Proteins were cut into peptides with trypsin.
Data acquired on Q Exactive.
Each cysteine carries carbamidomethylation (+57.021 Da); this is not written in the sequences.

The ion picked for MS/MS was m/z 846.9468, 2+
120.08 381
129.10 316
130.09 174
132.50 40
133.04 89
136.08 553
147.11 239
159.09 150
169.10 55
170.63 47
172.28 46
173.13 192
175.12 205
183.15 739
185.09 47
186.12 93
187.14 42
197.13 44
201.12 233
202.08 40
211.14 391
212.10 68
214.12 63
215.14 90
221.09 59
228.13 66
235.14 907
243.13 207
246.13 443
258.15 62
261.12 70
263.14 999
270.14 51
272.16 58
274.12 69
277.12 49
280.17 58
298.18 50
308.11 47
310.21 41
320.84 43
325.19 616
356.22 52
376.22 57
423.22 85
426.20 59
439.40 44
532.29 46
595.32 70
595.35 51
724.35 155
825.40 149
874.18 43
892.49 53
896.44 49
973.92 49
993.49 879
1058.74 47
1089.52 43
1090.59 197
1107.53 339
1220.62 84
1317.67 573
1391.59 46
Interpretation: VYLPINPATSDVFEK (confidence 0.99)
Formula: C79H121N17O24
Theoretical neutral mass: 1691.8770 Da
Intensity explained: 71%
Order not shown by the fragments: V1-Y2, S10-V12, F13-E14
Identified fragments: 147.11 is y1; 423.22 is y3; 724.35 is y6; 825.40 is y7; 896.44 is y8; 993.49 is y9; 1107.53 is y10; 1220.62 is y11; 1317.67 is y12; 263.14 is b2; 376.22 is b3; 129.10 is y1-H2O; 130.09 is y1-NH3; 258.15 is y2-H2O; 1089.52 is y10-H2O; 235.14 is a2; 169.10 is int(PA); 183.15 is int(LP-CO); 211.14 is int(LP); 212.10 is int(NP); 228.13 is int(IN); 270.14 is int(PAT); 277.12 is int(FE); 325.19 is int(PIN); 120.08 is imm F; 136.08 is imm Y